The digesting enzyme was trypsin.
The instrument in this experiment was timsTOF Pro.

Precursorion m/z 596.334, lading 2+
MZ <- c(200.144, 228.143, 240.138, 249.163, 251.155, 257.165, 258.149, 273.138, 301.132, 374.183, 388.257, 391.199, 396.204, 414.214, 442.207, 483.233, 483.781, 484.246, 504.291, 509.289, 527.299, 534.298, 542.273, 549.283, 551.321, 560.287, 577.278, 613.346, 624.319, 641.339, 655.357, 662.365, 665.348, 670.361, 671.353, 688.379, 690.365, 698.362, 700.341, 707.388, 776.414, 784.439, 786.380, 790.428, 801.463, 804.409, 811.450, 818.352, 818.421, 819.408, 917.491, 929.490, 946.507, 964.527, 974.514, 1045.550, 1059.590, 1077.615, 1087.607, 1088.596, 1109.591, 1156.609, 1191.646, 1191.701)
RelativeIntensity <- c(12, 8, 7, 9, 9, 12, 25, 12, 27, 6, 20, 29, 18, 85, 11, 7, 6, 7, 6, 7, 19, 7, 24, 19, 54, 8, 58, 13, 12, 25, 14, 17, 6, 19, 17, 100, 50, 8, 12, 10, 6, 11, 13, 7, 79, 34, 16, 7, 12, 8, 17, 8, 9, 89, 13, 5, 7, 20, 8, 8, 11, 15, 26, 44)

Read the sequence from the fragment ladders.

The precursor appears at m/z 596.334 with charge 2+; its neutral mass is 1190.653 Da.

From the C-terminus, the y series, with water plus one proton (19.018) as its origin:
y? 388.257: +369.239 = a gap of unknown composition
y? 551.321: +163.064 = Y
y? 688.379: +137.058 = H
y? 801.463: +113.084 = L/I
y? 964.527: +163.064 = Y
y? 1077.615: +113.088 = L/I
Last y -> MH+ (whole peptide): 114.05 = N

b ladder, read from the N-terminal end, beginning with a proton (1.007):
b? 391.199: +390.192 = a gap of unknown composition
b? 641.339: +250.140 = a gap consistent with H + L/I
b? 804.409: +163.070 = Y
b? 917.491: +113.082 = L/I
b? 1045.550: +128.059 = Q
Remaining mass between the last b ion and MH+ - H2O: 128.10 = K

The matching sequence is NLYIHYIQK, which has a calculated mass of 1190.645 Da. The mass differences alone cannot distinguish L from I.

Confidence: high
Annotated peaks:
m/z 258.149: y2-NH3
m/z 273.138: int. HY-CO
m/z 301.132: int. HY
m/z 388.257: y3
m/z 391.199: b3
m/z 414.214: int. YIH
m/z 527.299: int. LYIH
m/z 534.298: y4-NH3
m/z 542.273: int. HYIQ
m/z 551.321: y4
m/z 577.278: int. YIHY
m/z 613.346: a5
m/z 624.319: b5-NH3
m/z 641.339: b5
m/z 671.353: y5-NH3
m/z 688.379: y5
m/z 776.414: a6
m/z 784.439: y6-NH3
m/z 801.463: y6
m/z 804.409: b6
m/z 917.491: b7
m/z 964.527: y7
m/z 1045.550: b8
m/z 1077.615: y8